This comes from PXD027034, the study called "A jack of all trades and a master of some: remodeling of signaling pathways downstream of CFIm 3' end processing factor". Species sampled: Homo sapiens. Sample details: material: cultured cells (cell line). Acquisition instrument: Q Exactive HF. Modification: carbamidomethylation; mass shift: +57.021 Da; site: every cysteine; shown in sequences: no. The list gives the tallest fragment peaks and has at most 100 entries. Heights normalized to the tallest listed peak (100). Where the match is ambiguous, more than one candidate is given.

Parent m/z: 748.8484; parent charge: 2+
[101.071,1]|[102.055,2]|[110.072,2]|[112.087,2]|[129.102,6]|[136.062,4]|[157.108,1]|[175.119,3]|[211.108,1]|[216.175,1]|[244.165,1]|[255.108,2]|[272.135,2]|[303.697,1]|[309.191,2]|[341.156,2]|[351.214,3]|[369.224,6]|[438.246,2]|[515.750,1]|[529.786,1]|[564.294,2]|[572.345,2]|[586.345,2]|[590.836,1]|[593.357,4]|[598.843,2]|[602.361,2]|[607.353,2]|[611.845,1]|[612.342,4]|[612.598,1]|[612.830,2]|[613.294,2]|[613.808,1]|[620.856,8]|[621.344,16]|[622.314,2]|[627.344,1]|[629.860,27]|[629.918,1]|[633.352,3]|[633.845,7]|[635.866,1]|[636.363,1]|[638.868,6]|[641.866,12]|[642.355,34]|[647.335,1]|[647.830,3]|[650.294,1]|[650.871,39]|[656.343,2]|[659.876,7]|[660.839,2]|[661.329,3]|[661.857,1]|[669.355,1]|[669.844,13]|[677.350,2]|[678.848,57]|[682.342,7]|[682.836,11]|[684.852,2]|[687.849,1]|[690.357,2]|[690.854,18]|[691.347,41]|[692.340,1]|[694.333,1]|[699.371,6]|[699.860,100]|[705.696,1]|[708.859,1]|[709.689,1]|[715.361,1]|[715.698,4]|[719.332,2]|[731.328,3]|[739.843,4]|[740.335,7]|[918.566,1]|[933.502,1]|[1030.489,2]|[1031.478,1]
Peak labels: {"699.86": "precursor-H3PO4++", "691.35": "y10++", "642.36": "y10-H3PO4++", "682.84": "y10-NH3++", "682.34": "y10-H2O++", "740.34": "precursor-NH3++", "369.22": "y3+", "739.84": "precursor-H2O++", "175.12": "y1+", "351.21": "y3-H2O+", "1030.49": "b8-H3PO4+", "255.11": "b2-NH3+", "341.16": "b3-H3PO4+", "272.14": "b2+", "112.09": "R-NH3 immonium", "438.25": "y4-H3PO4+", "613.29": "y9++", "692.34": "y5+", "157.11": "y1-H2O+", "1031.48": "b8-H3PO4+ isotope", "529.79": "y8++", "515.75": "b8-H3PO4++"}
Leading candidate: DRS[Phospho]PLRRS[Phospho]PPR - confident, 99%
Theoretical neutral mass: 1495.6810 Da
Matched intensity: 43%
Protein: RNA-binding protein 14 (RBM14, Q96PK6)
Location: 213-223
Measured neutral mass: 1495.682 Da
Residues the ladder does not order: P4-R6, R7-S8